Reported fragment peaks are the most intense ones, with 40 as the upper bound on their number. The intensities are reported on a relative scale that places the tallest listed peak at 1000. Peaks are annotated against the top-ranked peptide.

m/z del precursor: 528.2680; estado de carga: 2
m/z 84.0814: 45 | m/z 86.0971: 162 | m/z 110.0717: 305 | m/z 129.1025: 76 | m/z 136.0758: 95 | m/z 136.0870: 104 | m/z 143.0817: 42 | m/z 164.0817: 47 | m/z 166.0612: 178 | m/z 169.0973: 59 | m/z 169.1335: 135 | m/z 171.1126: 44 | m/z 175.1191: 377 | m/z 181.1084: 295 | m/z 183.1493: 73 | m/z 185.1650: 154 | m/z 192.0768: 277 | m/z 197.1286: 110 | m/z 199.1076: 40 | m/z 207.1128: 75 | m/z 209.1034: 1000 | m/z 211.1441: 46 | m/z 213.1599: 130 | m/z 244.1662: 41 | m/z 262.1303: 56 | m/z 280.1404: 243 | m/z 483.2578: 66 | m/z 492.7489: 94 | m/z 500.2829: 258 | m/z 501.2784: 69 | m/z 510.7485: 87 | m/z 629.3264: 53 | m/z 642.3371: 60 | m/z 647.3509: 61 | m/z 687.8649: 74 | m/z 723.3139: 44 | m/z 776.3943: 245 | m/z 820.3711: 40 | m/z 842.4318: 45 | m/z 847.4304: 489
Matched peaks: y(1)+ = 175.1191 | y(4)+ = 500.2829 | y(5)+ = 629.3264 | y(6)+ = 776.3943 | y(7)+ = 847.4304 | y(8)++ = 492.7489 | b(2)+ = 209.1034 | b(3)+ = 280.1404 | y(4)-NH3+ = 483.2578 | b(3)-H2O+ = 262.1303 | a(2)+ = 181.1084 | internal-PI-CO = 183.1493 | internal-PI = 211.1441 | imm(L/I) = 86.0971 | imm(H) = 110.0717
Potential peptides:
  AHAFEPIDR 99%
PTMs: none; Share of listed intensity explained: 64%; Bonds covered: 6 of 8; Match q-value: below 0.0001; Organism: Myxococcus xanthus; Neutral mass: 1054.521 Da; Residues whose order the peaks leave open: P6-D8

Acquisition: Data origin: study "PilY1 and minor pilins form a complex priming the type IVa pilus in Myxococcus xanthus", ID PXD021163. Source organism: Myxococcus xanthus DK 1622. Sample conditions: strain: DK1622 derivative. The proteins were cleaved with trypsin. Acquisition was done on Q Exactive.